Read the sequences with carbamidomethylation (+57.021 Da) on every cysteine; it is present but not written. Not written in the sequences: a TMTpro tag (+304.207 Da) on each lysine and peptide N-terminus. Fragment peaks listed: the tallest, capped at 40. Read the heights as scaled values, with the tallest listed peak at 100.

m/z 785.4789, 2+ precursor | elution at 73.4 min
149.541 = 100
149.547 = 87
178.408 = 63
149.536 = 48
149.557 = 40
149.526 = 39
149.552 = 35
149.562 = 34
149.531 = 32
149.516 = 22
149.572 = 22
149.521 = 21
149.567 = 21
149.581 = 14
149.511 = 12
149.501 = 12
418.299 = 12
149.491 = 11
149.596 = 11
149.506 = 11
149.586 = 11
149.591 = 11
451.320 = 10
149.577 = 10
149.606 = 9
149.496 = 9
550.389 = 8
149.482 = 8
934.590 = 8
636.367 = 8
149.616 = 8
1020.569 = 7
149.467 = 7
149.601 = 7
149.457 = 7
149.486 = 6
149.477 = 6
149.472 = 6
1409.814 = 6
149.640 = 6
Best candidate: LW[Dioxidation]GVIDVK [uncertain]
Measured neutral mass: 1568.943 Da
Fragment assignments:
149.541 = 100 = unknown
149.547 = 87 = unknown
178.408 = 63 = unknown
149.536 = 48 = unknown
149.557 = 40 = unknown
149.526 = 39 = unknown
149.552 = 35 = unknown
149.562 = 34 = unknown
149.531 = 32 = unknown
149.516 = 22 = unknown
149.572 = 22 = unknown
149.521 = 21 = unknown
149.567 = 21 = unknown
149.581 = 14 = unknown
149.511 = 12 = unknown
149.501 = 12 = unknown
418.299 = 12 = b1
149.491 = 11 = unknown
149.596 = 11 = unknown
149.506 = 11 = unknown
149.586 = 11 = unknown
149.591 = 11 = unknown
451.320 = 10 = y1
149.577 = 10 = unknown
149.606 = 9 = unknown
149.496 = 9 = unknown
550.389 = 8 = y2
149.482 = 8 = unknown
934.590 = 8 = y6
636.367 = 8 = b2
149.616 = 8 = unknown
1020.569 = 7 = b6
149.467 = 7 = unknown
149.601 = 7 = unknown
149.457 = 7 = unknown
149.486 = 6 = unknown
149.477 = 6 = unknown
149.472 = 6 = unknown
1409.814 = 6 = unknown
149.640 = 6 = unknown

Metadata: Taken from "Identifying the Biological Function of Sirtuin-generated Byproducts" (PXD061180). Sample: Homo sapiens. The sample: strain: HCT116; material: cell lysate; extract: soluble fraction after 48-58 °C heat gradient; multiplexed treatments: water control, O-acetyl-ADP-ribose, ADP-ribose, nicotinamide, NAD, AMP (1 mM each). The sample was digested using trypsin. Note that the data were acquired on Orbitrap Fusion Lumos with HCD fragmentation.